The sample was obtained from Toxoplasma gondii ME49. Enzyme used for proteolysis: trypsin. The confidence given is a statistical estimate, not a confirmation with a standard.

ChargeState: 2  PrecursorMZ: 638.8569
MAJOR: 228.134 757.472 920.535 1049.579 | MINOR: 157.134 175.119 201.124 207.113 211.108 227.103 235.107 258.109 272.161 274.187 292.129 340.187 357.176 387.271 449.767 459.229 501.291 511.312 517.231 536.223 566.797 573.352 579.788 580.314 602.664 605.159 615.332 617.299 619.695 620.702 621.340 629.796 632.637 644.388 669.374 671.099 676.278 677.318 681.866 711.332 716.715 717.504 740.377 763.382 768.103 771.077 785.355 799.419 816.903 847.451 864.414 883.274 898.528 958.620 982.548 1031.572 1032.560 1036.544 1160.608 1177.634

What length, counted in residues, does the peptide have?
It has 10 residues.

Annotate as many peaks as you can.
175.119 is y1, 211.108 is b2-NH3, 228.134 is b2, 258.109 is internal QE, 274.187 is y2, 357.176 is b3, 387.271 is y3, 573.352 is y4, 580.314 is y9-H2O(2+), 644.388 is y5, 757.472 is y6, 920.535 is y7, 1031.572 is y8-H2O, 1032.560 is y8-NH3, 1049.579 is y8, 1160.608 is y9-NH3, 1177.634 is y9

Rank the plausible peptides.
* VQEYLAWLVR (prob. 99%)

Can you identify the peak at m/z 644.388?
The peak at m/z 644.388 is y5: the last 5 residues (AWLVR), charge 1+.

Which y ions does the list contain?
y1, y2, y3, y4, y5, y6, y7, y8 and y9.

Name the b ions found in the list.
b2 and b3.